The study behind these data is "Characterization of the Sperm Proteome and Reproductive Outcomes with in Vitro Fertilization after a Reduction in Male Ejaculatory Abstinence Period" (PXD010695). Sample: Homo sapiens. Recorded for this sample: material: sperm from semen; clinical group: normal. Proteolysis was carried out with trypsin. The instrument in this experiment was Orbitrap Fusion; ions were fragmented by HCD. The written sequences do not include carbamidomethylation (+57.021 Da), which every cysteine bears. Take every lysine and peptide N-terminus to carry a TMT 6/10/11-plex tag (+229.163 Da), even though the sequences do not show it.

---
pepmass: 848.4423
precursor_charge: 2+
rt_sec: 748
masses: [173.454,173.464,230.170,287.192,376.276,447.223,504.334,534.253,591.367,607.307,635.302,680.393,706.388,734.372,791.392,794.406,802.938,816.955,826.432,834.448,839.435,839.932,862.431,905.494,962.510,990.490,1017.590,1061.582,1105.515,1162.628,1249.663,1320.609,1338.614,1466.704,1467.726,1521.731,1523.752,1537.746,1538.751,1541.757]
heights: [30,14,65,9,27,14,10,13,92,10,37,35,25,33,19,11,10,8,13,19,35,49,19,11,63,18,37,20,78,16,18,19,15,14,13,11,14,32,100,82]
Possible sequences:
#1 GCSTVGAQN[+0.9840]SQK (99%)
Calculated monoisotopic mass: 1694.8663 Da
Precursor error: +2.2 ppm
Share of listed intensity explained: 62%
Protein's organism: Homo sapiens
Measured neutral mass: 1694.870 Da
Annotated peaks: 230.170 [whole tag]; 287.192 [b1]; 376.276 [y1]; 447.223 [b2]; 504.334 [y2]; 534.253 [b3]; 591.367 [y3]; 607.307 [a4]; 635.302 [b4]; 706.388 [y4]; 734.372 [b5]; 791.392 [b6]; 834.448 [y5]; 839.435 [precursor-H2O(2+)]; 839.932 [precursor-NH3(2+)]; 862.431 [b7]; 905.494 [y6]; 962.510 [y7]; 990.490 [b8]; 1061.582 [y8]; 1105.515 [b9]; 1162.628 [y9]; 1249.663 [y10]; 1320.609 [b11]